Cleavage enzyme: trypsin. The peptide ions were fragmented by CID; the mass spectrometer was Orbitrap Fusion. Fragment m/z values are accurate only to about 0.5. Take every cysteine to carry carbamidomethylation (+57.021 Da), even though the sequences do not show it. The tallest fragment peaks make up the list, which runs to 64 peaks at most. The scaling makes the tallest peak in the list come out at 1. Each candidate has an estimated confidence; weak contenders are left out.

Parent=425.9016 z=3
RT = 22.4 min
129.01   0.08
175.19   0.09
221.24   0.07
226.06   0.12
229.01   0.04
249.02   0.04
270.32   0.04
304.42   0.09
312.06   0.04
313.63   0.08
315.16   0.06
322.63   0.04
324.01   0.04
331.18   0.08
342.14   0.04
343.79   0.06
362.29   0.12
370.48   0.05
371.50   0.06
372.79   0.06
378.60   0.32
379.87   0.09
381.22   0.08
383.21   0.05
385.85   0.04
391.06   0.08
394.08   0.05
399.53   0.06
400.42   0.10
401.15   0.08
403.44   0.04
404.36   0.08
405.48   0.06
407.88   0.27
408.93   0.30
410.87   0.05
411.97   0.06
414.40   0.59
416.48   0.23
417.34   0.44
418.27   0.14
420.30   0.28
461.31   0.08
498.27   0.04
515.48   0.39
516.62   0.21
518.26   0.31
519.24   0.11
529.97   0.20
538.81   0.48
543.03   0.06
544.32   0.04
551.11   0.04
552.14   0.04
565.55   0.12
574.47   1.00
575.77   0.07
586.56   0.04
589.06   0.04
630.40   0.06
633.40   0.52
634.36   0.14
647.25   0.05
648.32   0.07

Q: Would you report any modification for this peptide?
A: No, there is none to report.

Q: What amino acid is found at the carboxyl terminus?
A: It is arginine (R).

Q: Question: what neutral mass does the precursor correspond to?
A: From (m/z − 1.00728) × 3 we get 1274.683 Da.

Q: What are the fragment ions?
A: 175.19 y1 +R, 417.34 y3 +LE, 518.26 y4 +T, 633.40 y5 +D, 538.81 y9(2+), 574.47 y10(2+) +A, 515.48 b5, 379.87 b7(2+) +KD, 529.97 y9-H2O(2+), 565.55 y10-H2O(2+), 420.30 p-H2O(3+), 519.24 y4 isotope, 634.36 y5 isotope

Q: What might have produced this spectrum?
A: KASMPKDTLER (99%)

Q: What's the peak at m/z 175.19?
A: It is y1 at m/z 175.19: the last residue (R), charge 1+.

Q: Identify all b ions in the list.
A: b5 and b7.